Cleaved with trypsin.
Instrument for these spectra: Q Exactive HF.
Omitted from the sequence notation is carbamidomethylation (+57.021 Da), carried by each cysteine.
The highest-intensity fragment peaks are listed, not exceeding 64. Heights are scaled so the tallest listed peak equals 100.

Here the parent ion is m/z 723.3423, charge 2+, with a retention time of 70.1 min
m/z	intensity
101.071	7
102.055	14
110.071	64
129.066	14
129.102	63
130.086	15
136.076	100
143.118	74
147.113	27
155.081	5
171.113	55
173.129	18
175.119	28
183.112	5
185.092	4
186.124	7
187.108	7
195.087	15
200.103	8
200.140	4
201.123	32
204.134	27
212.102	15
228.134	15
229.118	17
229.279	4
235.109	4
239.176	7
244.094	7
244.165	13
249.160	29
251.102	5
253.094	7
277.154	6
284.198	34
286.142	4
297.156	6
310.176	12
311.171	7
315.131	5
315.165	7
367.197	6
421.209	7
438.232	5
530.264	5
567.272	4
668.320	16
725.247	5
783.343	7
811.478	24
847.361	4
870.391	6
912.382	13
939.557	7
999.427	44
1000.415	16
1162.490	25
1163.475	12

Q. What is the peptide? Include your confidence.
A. GILYSEDTEQYK (confidence 99%)

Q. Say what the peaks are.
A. imm(Q) at 101.071 | imm(E) at 102.055 | y1-H2O at 129.102 | y1-NH3 at 130.086 | imm(Y) at 136.076 | a2 at 143.118 | y1 at 147.113 | b2 at 171.113 | int. LY-CO at 249.160 | int. YS at 251.102 | int. LY at 277.154 | b3 at 284.198 | y2 at 310.176 | y3-NH3 at 421.209 | y3 at 438.232 | y4 at 567.272 | y5 at 668.320 | y6 at 783.343 | y7 at 912.382 | y8 at 999.427 | y9 at 1162.490

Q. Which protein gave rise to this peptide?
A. Protein DETOXIFICATION (EDS5, D6BM32), residues 530 to 541 (shared; other genes: 1).

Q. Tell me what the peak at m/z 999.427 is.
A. That's y8 at m/z 999.427, in other words the last 8 residues (SEDTEQYK), charge 1+.